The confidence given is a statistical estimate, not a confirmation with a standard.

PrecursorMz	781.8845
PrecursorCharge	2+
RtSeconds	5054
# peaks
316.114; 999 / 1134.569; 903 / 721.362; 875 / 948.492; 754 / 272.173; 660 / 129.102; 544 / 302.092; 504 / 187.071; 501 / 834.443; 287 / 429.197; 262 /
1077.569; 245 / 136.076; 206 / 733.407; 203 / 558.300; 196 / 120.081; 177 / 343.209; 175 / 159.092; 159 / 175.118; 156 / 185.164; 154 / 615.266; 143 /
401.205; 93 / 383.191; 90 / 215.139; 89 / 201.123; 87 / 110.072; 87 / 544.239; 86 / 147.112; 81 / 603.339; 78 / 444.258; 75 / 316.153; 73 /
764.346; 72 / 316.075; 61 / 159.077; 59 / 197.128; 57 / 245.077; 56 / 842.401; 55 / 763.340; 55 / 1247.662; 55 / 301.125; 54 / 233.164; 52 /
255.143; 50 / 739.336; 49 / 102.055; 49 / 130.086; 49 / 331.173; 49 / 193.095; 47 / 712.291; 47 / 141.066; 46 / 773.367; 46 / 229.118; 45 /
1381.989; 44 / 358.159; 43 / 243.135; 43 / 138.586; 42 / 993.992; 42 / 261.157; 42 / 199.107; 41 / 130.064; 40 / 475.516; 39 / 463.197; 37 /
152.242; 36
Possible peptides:
- ADEIWNIYNTAPR - 99%
Modified residues: none; Chemical formula: C70H103N19O22; Error: +1.2 ppm; Intensity explained: 67%; Bond coverage: 11 of 12; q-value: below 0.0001; Precursor neutral mass: 1561.754 Da
Identified fragments: 102.06 (imm. E), 136.08 (imm. Y), 159.08 (a2), 159.09 (imm. W), 175.12 (y1), 187.07 (b2), 215.14 (EI-CO internal), 243.14 (EI internal), 245.08 (DE internal), 255.14 (y2-NH3), 272.17 (y2), 316.11 (b3), 343.21 (y3), 358.16 (DEI internal), 401.21 (a4), 429.20 (b4), 444.26 (y4), 544.24 (DEIW internal), 558.30 (y5), 712.29 (b6-NH3), 721.36 (y6), 773.37 (prec-NH3++), 834.44 (y7), 842.40 (b7), 948.49 (y8), 1134.57 (y9), 1247.66 (y10)

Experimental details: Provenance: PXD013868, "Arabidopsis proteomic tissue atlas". This sample is of Arabidopsis thaliana origin. Sample details: strain: Columbia-0; genotype: wild type. Proteins were proteolysed with trypsin. These are HCD spectra acquired on Q Exactive HF.